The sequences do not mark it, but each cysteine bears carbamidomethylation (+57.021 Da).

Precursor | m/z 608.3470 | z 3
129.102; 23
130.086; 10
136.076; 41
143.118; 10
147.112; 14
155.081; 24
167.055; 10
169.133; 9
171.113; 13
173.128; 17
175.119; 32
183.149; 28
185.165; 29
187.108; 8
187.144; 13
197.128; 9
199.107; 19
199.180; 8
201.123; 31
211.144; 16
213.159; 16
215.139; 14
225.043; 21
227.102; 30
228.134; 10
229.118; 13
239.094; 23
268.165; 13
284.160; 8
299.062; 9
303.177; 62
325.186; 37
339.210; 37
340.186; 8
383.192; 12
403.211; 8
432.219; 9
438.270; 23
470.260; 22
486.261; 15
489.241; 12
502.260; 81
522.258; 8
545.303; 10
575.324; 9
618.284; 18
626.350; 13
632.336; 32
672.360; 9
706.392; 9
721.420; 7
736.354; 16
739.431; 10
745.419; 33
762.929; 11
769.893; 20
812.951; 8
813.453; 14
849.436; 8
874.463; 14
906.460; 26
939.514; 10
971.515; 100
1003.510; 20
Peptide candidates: {"TSLPINILPEISIEQR": "near certain"}
Mods: none; Molecular formula: C81H139N21O26; Calculated monoisotopic mass: 1822.0200 Da; Error: -0.5 ppm; Share of listed intensity explained: 33%; Backbone bonds with an ion: 10 of 15; Protein match: Pilus assembly protein (Cthe_1830, A3DGH2); Location: 237-252; Measured neutral mass: 1822.019 Da; Order taken from the database: T1-N6
Matched peaks: 175.12 y1, 303.18 y2, 432.22 y3, 545.30 y4, 632.34 y5, 745.42 y6, 874.46 y7, 971.52 y8, 486.26 y8++, 626.35 b6, 739.43 b7, 284.16 b3-H2O, 721.42 b7-H2O, 325.19 int. PIN, 340.19 int. LPE, 438.27 int. LPIN

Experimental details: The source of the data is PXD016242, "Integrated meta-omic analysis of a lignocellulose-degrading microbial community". Cells separated from substrate by centrifugation, bead-beating lysis, SDS-PAGE with each lane cut into 16 slices, in-gel trypsin digestion, C18 desalting; nanoLC-MS/MS on Q Exactive, 90 min gradient, data-dependent top-10, label-free quantification. Recorded for this sample: organism: SEM1b microbial consortium (Ruminiclostridium thermocellum, Coprothermobacter proteolyticus, Methanothermobacter thermautotrophicus and others); material: cells from culture; medium: spruce cellulose medium; time: 13 h. Digestion of the proteins employed trypsin. Instrument used: Q Exactive. Fragmentation used: HCD.